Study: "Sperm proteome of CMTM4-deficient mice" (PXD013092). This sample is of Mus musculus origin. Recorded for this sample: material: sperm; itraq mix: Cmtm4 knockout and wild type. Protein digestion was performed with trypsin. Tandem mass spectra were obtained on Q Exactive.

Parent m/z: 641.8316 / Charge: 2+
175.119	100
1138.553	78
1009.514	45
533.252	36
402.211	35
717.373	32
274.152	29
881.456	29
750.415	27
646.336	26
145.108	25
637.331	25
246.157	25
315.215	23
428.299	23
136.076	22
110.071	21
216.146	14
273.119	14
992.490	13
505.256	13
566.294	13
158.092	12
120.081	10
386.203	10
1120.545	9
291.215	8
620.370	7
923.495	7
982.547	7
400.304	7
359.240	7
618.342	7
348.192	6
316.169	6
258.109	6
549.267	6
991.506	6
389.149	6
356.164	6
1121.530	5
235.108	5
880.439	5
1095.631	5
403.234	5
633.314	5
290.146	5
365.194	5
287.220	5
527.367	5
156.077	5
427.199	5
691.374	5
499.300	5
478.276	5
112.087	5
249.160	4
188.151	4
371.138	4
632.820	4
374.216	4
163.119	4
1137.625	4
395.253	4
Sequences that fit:
#1 [+144.1021]-EQMLAYLDR (very high, 99%)
Modifications: an iTRAQ 4-plex tag on the N-terminus; Chemical formula: C53[13C]3H91N14[15N]O17S; Mass error: -1.8 ppm; Matched intensity: 65%; Species: Mus musculus; Neutral mass: 1281.649 Da; Order taken from the database: none
Peak labels: 175.119 y1; 290.146 y2; 403.234 y3; 566.294 y4; 637.331 y5; 750.415 y6; 881.456 y7; 1009.514 y8; 505.256 y8^2; 274.152 b1; 402.211 b2; 533.252 b3; 646.336 b4; 717.373 b5; 880.439 b6; 158.092 y1-17; 273.119 y2-17; 386.203 y3-17; 549.267 y4-17; 991.506 y8-18; 992.490 y8-17; 246.157 a1; 374.216 a2; 618.342 a4; 633.314 parent-17^2; 235.108 AY internal; 316.169 MLA internal; 348.192 LAY internal; 112.087 Imm-R-17; 136.076 Imm-Y; 145.108 whole tag